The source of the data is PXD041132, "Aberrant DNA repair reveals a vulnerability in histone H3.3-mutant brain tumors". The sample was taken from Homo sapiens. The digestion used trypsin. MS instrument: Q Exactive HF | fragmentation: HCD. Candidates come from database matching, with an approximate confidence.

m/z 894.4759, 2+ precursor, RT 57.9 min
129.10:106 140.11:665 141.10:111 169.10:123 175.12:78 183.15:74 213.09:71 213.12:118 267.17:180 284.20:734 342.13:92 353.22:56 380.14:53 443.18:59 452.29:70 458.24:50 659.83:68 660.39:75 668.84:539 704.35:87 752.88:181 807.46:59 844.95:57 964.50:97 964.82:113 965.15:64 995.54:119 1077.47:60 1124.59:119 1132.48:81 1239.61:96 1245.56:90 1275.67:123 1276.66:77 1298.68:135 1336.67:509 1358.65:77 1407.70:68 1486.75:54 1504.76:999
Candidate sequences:
* VK[Propionyl]PAPDETSFSEALLK: 0.90
Elemental formula: C81H130N18O27; Mass error: +1.1 ppm; Matched intensity: 70%; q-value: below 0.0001; Stretches of unproven order: T8-S9, S11-K16
Interpreted peaks: 129.10 is y1-H2O, 141.10 is internal PA-CO, 169.10 is internal PA, 213.09 is internal PD, 267.17 is b2-NH3, 284.20 is b2, 342.13 is internal PDE, 353.22 is internal K[Propionyl]PA, 443.18 is internal PDET, 452.29 is b4, 659.83 is y12-H2O²⁺, 660.39 is y6, 668.84 is y12²⁺, 704.35 is y13²⁺, 752.88 is y14²⁺, 807.46 is y7, 844.95 is y15²⁺, 995.54 is y9, 1124.59 is y10, 1239.61 is y11, 1336.67 is y12, 1407.70 is y13, 1486.75 is y14-H2O, 1504.76 is y14